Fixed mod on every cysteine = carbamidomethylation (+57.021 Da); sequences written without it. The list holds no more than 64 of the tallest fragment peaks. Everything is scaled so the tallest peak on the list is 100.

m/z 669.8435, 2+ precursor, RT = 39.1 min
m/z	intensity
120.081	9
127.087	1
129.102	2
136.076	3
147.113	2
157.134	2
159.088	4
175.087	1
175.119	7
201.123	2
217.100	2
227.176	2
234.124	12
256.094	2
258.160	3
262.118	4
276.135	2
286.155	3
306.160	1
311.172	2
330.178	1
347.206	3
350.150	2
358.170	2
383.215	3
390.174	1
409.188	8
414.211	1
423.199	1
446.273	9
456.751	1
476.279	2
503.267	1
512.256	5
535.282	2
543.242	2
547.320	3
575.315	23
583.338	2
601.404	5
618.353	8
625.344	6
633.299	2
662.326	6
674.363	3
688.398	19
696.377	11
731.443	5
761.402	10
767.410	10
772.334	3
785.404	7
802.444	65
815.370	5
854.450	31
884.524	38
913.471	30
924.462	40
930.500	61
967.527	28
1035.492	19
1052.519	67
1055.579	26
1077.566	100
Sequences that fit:
* NFFQNIEVATR (very high, 99%)
Precursor mass error: -0.3 ppm
Share of listed intensity explained: 48%
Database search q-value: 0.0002
Peak labels: y1 175.119, y3 347.206, y4 446.273, y5 575.315, y6 688.398, y7 802.444, y8 930.500, y9 1077.566, b2 262.118, b3 409.188, y2-H2O 258.160, y3-NH3 330.178, y8-NH3 913.471, y8-H2O^2 456.751, a2 234.124, FQ internal 276.135, imm. F 120.081

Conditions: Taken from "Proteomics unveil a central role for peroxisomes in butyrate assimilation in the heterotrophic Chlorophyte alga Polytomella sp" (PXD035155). The specimen is from Polytomella sp. SAG 198.80. Recorded for this sample: strain: SAG 198.80; material: cells; medium: HBP medium with butyrate (1 gC/L); time: exponential growth phase. Enzyme: trypsin. Recorded on Q Exactive HF.